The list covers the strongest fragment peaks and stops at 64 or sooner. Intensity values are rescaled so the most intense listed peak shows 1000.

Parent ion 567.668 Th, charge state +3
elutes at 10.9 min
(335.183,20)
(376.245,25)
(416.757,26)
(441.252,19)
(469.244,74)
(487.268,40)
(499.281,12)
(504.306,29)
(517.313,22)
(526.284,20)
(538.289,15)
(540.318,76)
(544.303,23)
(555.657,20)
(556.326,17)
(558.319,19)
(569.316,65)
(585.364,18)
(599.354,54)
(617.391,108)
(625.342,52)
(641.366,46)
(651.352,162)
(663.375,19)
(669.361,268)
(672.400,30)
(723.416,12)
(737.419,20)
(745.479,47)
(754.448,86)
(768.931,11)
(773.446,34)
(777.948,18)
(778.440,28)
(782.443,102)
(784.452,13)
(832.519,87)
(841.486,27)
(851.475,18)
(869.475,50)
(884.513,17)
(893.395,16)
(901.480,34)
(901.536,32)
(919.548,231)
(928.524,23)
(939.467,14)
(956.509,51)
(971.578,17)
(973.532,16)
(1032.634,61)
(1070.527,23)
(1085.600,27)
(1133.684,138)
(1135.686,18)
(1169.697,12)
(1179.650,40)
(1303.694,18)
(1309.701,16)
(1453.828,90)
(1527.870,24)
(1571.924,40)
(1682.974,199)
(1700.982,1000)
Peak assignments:
mz,ion
376.245,y3
504.306,y4
617.391,y5
745.479,y6
832.519,y7
416.757,y7²⁺
919.548,y8
1032.634,y9
1133.684,y10
469.244,b4
669.361,b6
335.183,b6²⁺
782.443,b7
869.475,b8
956.509,b9
599.354,b11²⁺
663.375,b12²⁺
1453.828,b13
777.948,b14²⁺
901.536,y8-H2O
1527.870,y14-NH3
651.352,b6-H2O
851.475,b8-H2O
939.467,b9-NH3
1179.650,b11-H2O
768.931,b14-H2O²⁺
441.252,a4
641.366,a6
754.448,a7
841.486,a8
928.524,a9
1700.982,p
778.440,b14²⁺+i
Proposed peptide: RQPSVTISSKIQKTK
Confidence: almost certain, 99%
Modifications: none | Share of listed intensity explained: 76% | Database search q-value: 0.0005 | From protein: Neurofilament medium polypeptide (Nefm, P12839) | Location: 426-440 | Residues the ladder does not order: R1-S4

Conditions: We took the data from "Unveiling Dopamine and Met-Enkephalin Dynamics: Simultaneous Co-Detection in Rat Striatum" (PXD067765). Derived from Rattus norvegicus. Sample details: material: striatal slice releasate; extract: C18 microbead capture. The peptides went into the measurement without being digested by a protease. The peptides were measured on timsTOF Pro 2.